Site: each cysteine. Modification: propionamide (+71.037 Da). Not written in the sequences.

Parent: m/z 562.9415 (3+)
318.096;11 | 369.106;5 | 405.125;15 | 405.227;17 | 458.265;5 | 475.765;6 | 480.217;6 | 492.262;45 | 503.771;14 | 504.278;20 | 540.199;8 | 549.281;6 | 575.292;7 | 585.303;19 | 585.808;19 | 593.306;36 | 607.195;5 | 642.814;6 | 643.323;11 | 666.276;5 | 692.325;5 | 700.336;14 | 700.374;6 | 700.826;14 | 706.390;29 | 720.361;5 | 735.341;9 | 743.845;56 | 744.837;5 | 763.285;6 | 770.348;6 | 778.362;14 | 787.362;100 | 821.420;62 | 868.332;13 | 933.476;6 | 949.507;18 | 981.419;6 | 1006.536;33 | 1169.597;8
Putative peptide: LSSDDYGKDLTSVMR
Estimated confidence: firm, 99%
Chemical formula: C70H115N19O27S; Theoretical neutral mass: 1685.7931 Da; Matched intensity: 78%; Backbone bonds with an ion: 12 of 14; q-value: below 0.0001; Protein match: Spectrin beta chain, non-erythrocytic 1 (SPTBN1, Q01082); Residues: 661-675; Neutral mass: 1685.803 Da
Peaks accounted for: 787.36 -> y14 2+; 821.42 -> y7; 743.85 -> y13 2+; 492.26 -> y4; 593.31 -> y5; 1006.54 -> y9; 706.39 -> y6; 585.81 -> y10 2+ isotope; 585.30 -> y10 2+; 949.51 -> y8; 405.23 -> y3; 405.13 -> SSDD internal; 700.34 -> y12 2+; 503.77 -> y9 2+; 778.36 -> y14-H2O 2+; 318.10 -> SDD internal; 1169.60 -> y10; 575.29 -> y5-H2O; 642.81 -> y11 2+; 981.42 -> b9

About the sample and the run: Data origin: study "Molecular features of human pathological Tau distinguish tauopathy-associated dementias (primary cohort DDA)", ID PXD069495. The sample derives from Homo sapiens. Sample conditions: material: cerebral cortex; clinical group: Alzheimer disease; extract: sarkosyl-insoluble fraction. Protease: trypsin. MS instrument: timsTOF Pro.